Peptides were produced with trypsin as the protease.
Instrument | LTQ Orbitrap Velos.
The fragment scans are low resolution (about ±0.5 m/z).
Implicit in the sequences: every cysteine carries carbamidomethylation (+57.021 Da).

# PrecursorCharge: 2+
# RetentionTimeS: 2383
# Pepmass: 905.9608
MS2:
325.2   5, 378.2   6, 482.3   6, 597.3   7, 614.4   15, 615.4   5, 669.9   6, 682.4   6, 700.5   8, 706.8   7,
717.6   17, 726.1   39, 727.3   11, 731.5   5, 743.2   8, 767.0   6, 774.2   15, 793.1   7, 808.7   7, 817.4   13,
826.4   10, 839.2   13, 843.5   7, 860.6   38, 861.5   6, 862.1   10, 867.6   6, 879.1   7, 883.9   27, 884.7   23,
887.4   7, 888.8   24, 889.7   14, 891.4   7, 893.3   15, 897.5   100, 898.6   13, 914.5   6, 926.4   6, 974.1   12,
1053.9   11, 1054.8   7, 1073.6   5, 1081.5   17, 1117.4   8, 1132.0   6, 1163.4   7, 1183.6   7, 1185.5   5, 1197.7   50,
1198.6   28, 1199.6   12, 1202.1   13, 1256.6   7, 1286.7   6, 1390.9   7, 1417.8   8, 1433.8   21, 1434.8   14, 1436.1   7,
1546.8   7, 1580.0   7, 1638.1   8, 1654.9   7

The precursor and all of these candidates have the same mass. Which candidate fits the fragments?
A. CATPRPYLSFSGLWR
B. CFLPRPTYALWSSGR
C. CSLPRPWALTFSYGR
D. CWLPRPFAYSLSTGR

Selected: C, CSLPRPWALTFSYGR. Matched b and y ions: 4 for A, 3 for B, 10 for C and 2 for D.

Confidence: very strong
Matched peaks:
378.2	y3-17
482.3	y4
597.3	b5-17
614.4	b5
615.4	b5 M+1
726.1	y12^2+
826.4	y7-17 or y14^2+
843.5	y7
914.5	y8
1081.5	b9
1197.7	y10
1198.6	y10 M+1
1433.8	y12-17
1434.8	y12-17 M+1
1546.8	y13-17
1580.0	b13